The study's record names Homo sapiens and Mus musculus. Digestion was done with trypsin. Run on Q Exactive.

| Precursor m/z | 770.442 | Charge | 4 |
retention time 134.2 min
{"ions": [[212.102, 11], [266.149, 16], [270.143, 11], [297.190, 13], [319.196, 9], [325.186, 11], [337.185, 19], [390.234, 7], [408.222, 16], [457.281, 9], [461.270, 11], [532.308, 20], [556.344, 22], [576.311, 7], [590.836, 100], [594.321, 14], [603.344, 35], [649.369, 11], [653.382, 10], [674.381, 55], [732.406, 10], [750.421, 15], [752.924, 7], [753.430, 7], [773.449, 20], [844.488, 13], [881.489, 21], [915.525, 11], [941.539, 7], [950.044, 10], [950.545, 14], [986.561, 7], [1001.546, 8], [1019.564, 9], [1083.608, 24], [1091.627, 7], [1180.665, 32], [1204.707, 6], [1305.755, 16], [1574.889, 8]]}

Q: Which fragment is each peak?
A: 590.836 y14++ | 674.381 y8 | 603.344 y7 | 1180.665 y14 | 1083.608 y13 | 556.344 b6 | 881.489 b9 | 532.308 y6 | 773.449 y9 | 337.185 internal PPAA | 408.222 internal PPAAA | 266.149 internal PPA | 1305.755 b13 | 950.545 b20++ iso1 | 844.488 y10 | 325.186 internal PGGL | 649.369 internal PPMPLL | 212.102 internal PGG | 270.143 internal TPA | 915.525 y11 | 461.270 y5 | 653.382 b13++ | 950.044 b20++ | 319.196 y3 | 1574.889 b16 | 390.234 y4 | 753.430 y18++ iso1 | 752.924 y18++ | 1091.627 b11 | 986.561 y12 | 1204.707 b12

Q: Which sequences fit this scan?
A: VGKAVTPPMPLLTPATPGGLPPAAAVAAAAATAK - almost certain, 99%

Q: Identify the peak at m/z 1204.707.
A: For m/z 1204.707, the assignment is b12: the first 12 residues (VGKAVTPPMPLL), charge 1+.

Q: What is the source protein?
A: Poly(U)-binding-splicing factor PUF60 (PUF60, Q9UHX1, Homo sapiens), residues 299 to 332 (shared; other genes: 1).